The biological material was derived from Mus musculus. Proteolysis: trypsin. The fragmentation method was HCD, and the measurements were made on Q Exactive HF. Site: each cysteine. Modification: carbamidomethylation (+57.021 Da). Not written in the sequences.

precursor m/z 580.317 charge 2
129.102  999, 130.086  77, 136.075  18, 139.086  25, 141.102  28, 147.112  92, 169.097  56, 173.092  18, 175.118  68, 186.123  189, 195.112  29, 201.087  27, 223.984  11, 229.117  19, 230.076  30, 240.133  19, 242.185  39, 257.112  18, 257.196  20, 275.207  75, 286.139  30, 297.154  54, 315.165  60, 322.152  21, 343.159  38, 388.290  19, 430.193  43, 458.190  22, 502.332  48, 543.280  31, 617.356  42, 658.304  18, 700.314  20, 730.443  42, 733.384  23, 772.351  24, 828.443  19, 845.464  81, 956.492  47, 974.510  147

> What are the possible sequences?
GKEDIDNLKK, 99%

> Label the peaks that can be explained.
[(129.102, "y1-H2O+"), (130.086, "y1-NH3+"), (147.112, "y1+"), (169.097, "b2-NH3+"), (186.123, "b2+"), (229.117, "int DI"), (230.076, "int DN"), (242.185, "int LK"), (257.196, "y2-H2O+"), (275.207, "y2+"), (297.154, "b3-H2O+"), (315.165, "b3+"), (343.159, "int IDN"), (388.290, "y3+"), (430.193, "b4+"), (458.190, "int DIDN"), (502.332, "y4+"), (543.280, "b5+"), (617.356, "y5+"), (658.304, "b6+"), (730.443, "y6+"), (772.351, "b7+"), (828.443, "y7-NH3+"), (845.464, "y7+"), (956.492, "y8-H2O+"), (974.510, "y8+")]

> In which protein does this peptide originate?
Structural maintenance of chromosomes protein 1B (Smc1b, Q920F6), residues 845 to 854.

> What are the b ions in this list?
b2, b3, b4, b5, b6 and b7.

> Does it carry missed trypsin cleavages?
2 found, after K2 and K9.

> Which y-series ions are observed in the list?
y1, y2, y3, y4, y5, y6, y7 and y8.